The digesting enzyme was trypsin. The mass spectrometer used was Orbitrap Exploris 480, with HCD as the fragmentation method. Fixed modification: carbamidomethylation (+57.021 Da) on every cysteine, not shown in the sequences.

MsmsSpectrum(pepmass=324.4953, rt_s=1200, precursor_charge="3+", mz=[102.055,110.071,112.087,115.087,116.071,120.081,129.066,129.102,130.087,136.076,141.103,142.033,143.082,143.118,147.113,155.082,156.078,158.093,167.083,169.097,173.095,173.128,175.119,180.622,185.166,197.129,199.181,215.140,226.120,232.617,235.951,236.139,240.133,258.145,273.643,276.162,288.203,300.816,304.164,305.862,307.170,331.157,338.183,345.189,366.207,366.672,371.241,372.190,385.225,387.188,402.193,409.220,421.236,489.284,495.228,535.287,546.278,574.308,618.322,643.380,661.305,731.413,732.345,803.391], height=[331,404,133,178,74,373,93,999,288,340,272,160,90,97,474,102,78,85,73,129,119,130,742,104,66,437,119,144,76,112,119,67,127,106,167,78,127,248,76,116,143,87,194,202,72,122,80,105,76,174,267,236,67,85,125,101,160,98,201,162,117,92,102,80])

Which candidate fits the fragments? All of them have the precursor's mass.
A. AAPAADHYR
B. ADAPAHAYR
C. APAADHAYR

Option C, APAADHAYR.

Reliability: 99%
Fragment assignments:
- 110.071: imm H
- 112.087: imm R-NH3
- 136.076: imm Y
- 141.103: a2
- 158.093: y1-NH3
- 169.097: b2
- 175.119: y1
- 240.133: b3
- 273.643: y4++
- 300.816: y8+++
- 331.157: y5++
- 338.183: y2
- 366.672: y6++
- 402.193: y7++
- 409.220: y3
- 546.278: y4
- 661.305: y5
- 732.345: y6